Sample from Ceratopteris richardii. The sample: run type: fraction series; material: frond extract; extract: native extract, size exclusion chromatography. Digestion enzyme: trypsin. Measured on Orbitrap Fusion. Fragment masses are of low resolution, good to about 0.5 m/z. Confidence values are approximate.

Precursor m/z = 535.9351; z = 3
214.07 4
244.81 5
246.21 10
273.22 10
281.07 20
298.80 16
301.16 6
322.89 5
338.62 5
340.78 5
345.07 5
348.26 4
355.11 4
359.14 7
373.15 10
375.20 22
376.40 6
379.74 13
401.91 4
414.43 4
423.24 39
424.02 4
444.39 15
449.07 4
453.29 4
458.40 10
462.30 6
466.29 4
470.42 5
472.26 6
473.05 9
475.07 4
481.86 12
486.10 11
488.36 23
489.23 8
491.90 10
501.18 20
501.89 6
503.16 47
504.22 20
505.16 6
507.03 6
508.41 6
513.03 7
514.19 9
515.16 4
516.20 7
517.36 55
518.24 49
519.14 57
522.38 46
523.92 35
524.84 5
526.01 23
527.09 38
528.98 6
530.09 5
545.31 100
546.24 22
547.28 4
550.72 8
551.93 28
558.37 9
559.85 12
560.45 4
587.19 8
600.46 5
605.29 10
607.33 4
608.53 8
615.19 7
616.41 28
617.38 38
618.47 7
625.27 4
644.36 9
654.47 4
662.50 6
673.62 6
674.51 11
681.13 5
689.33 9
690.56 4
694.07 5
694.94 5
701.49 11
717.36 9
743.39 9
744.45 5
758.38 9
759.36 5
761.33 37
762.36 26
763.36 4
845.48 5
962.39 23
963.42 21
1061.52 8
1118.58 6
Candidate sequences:
1. DGSIMTGVSGGVGLEAR: confident, 99%
Elemental formula: C65H112N20O25S
Calculated mass: 1604.7828 Da
Precursor error: +0.4 ppm
Explained intensity: 47%
Cleavages seen: 12 of 16
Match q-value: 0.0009
Species: Ceratopteris richardii
Observed mass: 1604.783 Da
Fragment assignments: 545.31 (y5+) | 522.38 (b12-H2O++) | 423.24 (y9++) | 617.38 (y13++) | 761.33 (b8+) | 551.93 (y12++) | 616.41 (b14++) | 962.39 (b11+) | 488.36 (y4+) | 375.20 (y3+) | 546.24 (y5+ 13C) | 501.18 (y11++) | 444.39 (b10-H2O++) | 379.74 (y8++) | 559.85 (b13++) | 481.86 (b11++) | 701.49 (y7+) | 246.21 (y2+) | 373.15 (b4+) | 605.29 (b6+) | 273.22 (y5++) | 743.39 (b8-H2O+) | 758.38 (y8+) | 644.36 (y6+) | 473.05 (y10++ or b11-H2O++) | 717.36 (y15++) | 489.23 (y4+ 13C) | 1061.52 (b12+) | 1118.58 (b13+) | 376.40 (y3+ 13C) | 744.45 (b8-H2O+ 13C) | 845.48 (y9+) | 759.36 (y8+ 13C) | 453.29 (b10++) | 355.11 (b4-H2O+)